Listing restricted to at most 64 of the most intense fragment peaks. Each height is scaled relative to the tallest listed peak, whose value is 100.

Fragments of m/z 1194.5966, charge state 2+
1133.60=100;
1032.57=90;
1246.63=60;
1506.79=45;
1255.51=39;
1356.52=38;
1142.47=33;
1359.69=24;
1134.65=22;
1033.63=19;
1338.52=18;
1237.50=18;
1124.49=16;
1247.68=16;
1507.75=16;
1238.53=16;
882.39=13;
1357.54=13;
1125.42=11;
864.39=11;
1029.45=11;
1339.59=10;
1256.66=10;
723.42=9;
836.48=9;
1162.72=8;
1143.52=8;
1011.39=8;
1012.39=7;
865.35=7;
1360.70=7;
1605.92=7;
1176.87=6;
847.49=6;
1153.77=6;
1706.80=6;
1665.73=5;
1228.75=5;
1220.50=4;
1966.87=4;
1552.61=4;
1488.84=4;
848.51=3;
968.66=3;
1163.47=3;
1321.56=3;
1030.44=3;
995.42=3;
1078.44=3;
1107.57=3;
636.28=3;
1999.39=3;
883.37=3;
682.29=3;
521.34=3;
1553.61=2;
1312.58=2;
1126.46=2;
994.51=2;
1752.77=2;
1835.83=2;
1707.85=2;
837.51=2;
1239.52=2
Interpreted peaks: 521.34 = y4 | 636.28 = y5 | 682.29 = b5 | 723.42 = y6 | 836.48 = y7 | 837.51 = y7 iso1 | 864.39 = b7-H2O | 882.39 = b7 | 883.37 = b7 iso1 | 1011.39 = b8-H2O | 1029.45 = b8 | 1030.44 = b8 iso1 | 1032.57 = y9 | 1033.63 = y9 iso1 | 1124.49 = b9-H2O | 1133.60 = y10 | 1134.65 = y10 iso1 | 1142.47 = b9 | 1143.52 = b9 iso1 | 1228.75 = y11-H2O | 1237.50 = b10-H2O | 1246.63 = y11 | 1247.68 = y11 iso1 | 1255.51 = b10 | 1256.66 = b10 iso1 | 1338.52 = b11-H2O | 1356.52 = b11 | 1357.54 = b11 iso1 | 1359.69 = y12 | 1360.70 = y12 iso1 | 1488.84 = y13-H2O | 1506.79 = y13 | 1507.75 = y13 iso1 | 1552.61 = b13 | 1553.61 = b13 iso1 | 1605.92 = y14 | 1665.73 = b14 | 1706.80 = y15 | 1707.85 = y15 iso1 | 1752.77 = b15 | 1835.83 = y16 | 1966.87 = b17
Candidate sequences: {"M(+15.99)NQYETVFILTPVLSDVQM(+15.99)K": 0.99}
Modifications: oxidation on M1 and oxidation on M19; Theoretical neutral mass: 2387.1753 Da; Precursor error: +1.4 ppm; Backbone bonds with an ion: 13 of 19; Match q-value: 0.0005; Source protein: Small ribosomal subunit protein bS6 (rpsF, Q8A5S5); Location: 1-20; Organism: Bacteroides thetaiotaomicron

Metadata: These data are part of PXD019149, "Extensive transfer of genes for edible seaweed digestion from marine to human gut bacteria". This one is from Bacteroides thetaiotaomicron. Bacteroides thetaiotaomicron strain 3731 was grown on seaweed-derived carrageenan or galactose as the sole carbon source, in triplicate. Soluble, secreted and membrane proteomes were enriched and analysed by LC-MS/MS to find proteins used in seaweed polysaccharide degradation. Experimental condition: strain: 3731. Digested with trypsin. Mass spectrometer LTQ Orbitrap Classic, fragmentation CID. MS2 resolution: low (0.5 m/z tolerance).